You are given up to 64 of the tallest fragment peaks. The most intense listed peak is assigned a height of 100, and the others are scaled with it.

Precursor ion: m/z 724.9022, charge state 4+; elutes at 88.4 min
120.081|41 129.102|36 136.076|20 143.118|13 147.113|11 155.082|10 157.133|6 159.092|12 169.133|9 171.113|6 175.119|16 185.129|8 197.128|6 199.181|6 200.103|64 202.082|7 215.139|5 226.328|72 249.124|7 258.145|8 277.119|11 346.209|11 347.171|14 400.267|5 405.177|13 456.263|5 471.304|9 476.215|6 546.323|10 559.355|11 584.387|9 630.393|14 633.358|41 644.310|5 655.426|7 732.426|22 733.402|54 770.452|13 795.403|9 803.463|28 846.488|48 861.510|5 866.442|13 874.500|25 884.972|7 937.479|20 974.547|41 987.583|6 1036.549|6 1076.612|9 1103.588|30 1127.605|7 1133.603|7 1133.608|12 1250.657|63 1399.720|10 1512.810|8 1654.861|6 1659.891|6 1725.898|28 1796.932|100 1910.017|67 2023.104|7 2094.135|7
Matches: {"KPMVVLGSSALQRDDGAAILAAVSSIAQK": 0.90}
Modifications: none | Elemental formula: C125H218N36O40S | Calculated mass: 2895.5852 Da | Cleavages seen: 12 of 28 | Source protein: NADH-ubiquinone oxidoreductase 75 kDa subunit, mitochondrial (Ndufs1, Q66HF1) | Taxon: Rattus norvegicus | Precursor neutral mass: 2895.580 Da
Peaks accounted for: b(18) (1796.93) | b(19) (1910.02) | int GAA (200.10) | b(14)-NH3²⁺ (733.40) | y(6) (633.36) | y(1)-H2O (129.10) | y(8) (803.46) | b(17) (1725.90) | y(9) (874.50) | y(7) (732.43) | y(3) (346.21) | y(1) (147.11) | y(5) (546.32) | y(2)-NH3 (258.15) | b(20) (2023.10) | b(21) (2094.14) | b(16) (1654.86) | y(10) (987.58) | b(4) (456.26)

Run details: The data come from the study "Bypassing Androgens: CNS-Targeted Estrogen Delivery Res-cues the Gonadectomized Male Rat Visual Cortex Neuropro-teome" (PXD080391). The sample was taken from Rattus norvegicus. Conditions of this sample: strain: Brown Norway; material: visual cortex; treatment: orchiectomy. Cleavage enzyme: trypsin. Which instrument? Orbitrap Exploris 480.